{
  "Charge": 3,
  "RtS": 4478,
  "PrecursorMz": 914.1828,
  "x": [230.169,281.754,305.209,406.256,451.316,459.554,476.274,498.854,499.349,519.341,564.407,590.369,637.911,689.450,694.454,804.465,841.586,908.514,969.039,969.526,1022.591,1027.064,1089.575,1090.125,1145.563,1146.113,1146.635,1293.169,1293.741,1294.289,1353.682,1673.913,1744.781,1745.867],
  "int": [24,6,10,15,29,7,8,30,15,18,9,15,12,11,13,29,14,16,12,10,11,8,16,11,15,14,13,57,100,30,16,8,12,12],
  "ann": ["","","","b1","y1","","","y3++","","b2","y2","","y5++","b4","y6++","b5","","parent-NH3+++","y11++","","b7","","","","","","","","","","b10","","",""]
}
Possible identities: {"[+304.2071]-TIAVDFASEDIYDK[+304.2071]IK[+304.2071]": 0.99}
Modifications: a TMTpro tag on the N-terminus, a TMTpro tag on K14 and a TMTpro tag on K16 | Error: -9.1 ppm | Intensity explained: 35% | Bonds covered: 10 of 15 | Precursor neutral mass: 2739.527 Da | Order taken from the database: A3-V4, F6-A7, S8-D10, Y12-D13

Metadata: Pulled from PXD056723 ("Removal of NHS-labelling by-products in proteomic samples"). Species listed for the study: Homo sapiens and Bos taurus. Sample conditions: strain: Expi293; material: cell line tryptic peptides; treatment: Tris quench. Digest: trypsin. Instrument: Orbitrap Ascend (fragmentation by HCD).